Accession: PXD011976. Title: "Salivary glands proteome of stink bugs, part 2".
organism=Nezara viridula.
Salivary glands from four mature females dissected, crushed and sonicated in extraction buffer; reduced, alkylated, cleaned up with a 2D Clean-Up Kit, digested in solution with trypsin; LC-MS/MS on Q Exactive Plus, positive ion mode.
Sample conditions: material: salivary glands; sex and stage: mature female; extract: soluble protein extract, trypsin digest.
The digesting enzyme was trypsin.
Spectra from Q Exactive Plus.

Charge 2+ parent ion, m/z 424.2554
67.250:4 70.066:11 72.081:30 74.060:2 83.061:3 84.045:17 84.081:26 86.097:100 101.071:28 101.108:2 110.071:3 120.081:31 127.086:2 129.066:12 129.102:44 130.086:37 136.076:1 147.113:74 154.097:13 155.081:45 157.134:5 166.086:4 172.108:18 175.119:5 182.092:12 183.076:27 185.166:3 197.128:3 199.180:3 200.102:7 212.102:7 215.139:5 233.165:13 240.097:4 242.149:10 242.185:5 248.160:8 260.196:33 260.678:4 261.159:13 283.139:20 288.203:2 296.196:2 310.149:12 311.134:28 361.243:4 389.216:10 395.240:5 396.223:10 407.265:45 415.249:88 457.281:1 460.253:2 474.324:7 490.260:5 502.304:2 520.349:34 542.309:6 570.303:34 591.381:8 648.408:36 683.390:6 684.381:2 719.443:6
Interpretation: QAGAIFLK
Estimated confidence: confident
Runners-up: nothing close
Elemental formula: C40H66N10O10; Calculated mass: 846.4963 Da; Precursor error: -0.1 ppm; Intensity explained: 79%; Bond coverage: 7 of 7; Organism: Nezara viridula; Order not fixed by the main ion series: none
Peak labels:
y1: 147.113
y2: 260.196
y3: 407.265
y4: 520.349
y4++: 260.678
y5: 591.381
y5++: 296.196
y6: 648.408
y7: 719.443
b2: 200.102
y1-H2O: 129.102
y1-NH3: 130.086
y2-H2O: 242.185
b2-H2O: 182.092
b2-NH3: 183.076
b3-NH3: 240.097
b4-H2O: 310.149
b4-NH3: 311.134
b6-H2O: 570.303
b7-H2O: 683.390
a1: 101.071
a2: 172.108
precursor-H2O++: 415.249
internal-AG: 129.066
internal-IF-CO: 233.165
internal-GAI: 242.149
internal-IF: 261.159
internal-GAIF: 389.216
imm(Q-NH3): 84.045
imm(K-NH3): 84.081
imm(L/I): 86.097
imm(K): 101.108
imm(F): 120.081